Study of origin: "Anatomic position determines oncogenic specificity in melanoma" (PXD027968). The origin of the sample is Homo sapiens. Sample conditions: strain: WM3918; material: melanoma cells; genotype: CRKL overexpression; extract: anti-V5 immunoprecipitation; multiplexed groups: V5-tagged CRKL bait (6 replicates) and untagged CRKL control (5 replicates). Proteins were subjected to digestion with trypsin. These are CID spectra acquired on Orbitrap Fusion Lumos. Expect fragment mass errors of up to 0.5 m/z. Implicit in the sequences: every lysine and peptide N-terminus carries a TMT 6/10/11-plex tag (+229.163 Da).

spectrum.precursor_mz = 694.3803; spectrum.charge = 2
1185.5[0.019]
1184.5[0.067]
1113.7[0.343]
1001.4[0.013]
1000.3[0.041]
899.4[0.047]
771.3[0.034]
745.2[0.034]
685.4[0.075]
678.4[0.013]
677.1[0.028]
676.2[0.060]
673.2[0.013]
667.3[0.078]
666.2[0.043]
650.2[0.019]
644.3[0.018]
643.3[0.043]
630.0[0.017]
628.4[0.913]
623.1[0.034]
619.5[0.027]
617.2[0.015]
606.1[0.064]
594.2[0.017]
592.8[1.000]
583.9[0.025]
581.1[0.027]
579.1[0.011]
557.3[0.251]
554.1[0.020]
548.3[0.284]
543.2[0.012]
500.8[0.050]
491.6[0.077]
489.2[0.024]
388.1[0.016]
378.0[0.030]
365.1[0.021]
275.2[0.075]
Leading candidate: NWIQQTIAAN
Estimated confidence: confident, 99%
Modified residues: only the fixed ones
Formula: C59[13C]4H99N16[15N]O18
Calculated monoisotopic mass: 1386.7459 Da
Share of listed intensity explained: 21%
Cleavages seen: 6 of 9
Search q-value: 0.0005
From protein: Trypsin (P00761)
Protein's organism: Sus scrofa
Observed mass: 1386.746 Da
Stretches of unproven order: N1-I3, A9-N10
Annotated peaks:
275.2  y3
489.2  y5
643.3  b3
644.3  b3 isotope
685.4  precursor-H2O++
745.2  y7
771.3  b4
899.4  b5
1000.3  b6
1001.4  b6 isotope
1113.7  b7
1184.5  b8
1185.5  b8 isotope